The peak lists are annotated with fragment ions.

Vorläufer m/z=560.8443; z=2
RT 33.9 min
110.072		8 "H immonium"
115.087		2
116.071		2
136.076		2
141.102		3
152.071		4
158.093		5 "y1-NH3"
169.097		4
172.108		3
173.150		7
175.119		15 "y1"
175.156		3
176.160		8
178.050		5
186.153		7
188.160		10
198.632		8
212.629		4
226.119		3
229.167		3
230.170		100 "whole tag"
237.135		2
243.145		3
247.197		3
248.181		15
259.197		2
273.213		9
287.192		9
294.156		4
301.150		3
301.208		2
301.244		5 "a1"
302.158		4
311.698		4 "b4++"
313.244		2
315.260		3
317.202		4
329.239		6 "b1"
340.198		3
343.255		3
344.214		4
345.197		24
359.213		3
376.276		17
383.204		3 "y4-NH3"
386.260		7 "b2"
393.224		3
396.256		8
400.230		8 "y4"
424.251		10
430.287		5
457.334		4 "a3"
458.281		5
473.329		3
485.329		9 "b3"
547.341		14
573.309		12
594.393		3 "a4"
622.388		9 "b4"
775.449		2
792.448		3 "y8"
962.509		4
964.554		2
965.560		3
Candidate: (tmt)-VGVHVPAGR (0.98)
Mods: a TMT 6/10/11-plex tag on the N-terminus
Chemical formula: C47[13C]4H86N15[15N]O12
Calculated monoisotopic mass: 1119.6716 Da
Share of listed intensity explained: 41%
Backbone bonds with an ion: 6 of 8
Protein: Ferredoxin--nitrite reductase, chloroplastic (EHUX00137_LOCUS34671, A0A7S3T9R2)
Protein positions: 262-270
Species: Emiliania huxleyi
Residues whose order the peaks leave open: P6-G8

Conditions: Species: Emiliania huxleyi. Protease used: trypsin. Mass spectrometer: Q Exactive HF. Fragmentation method: HCD.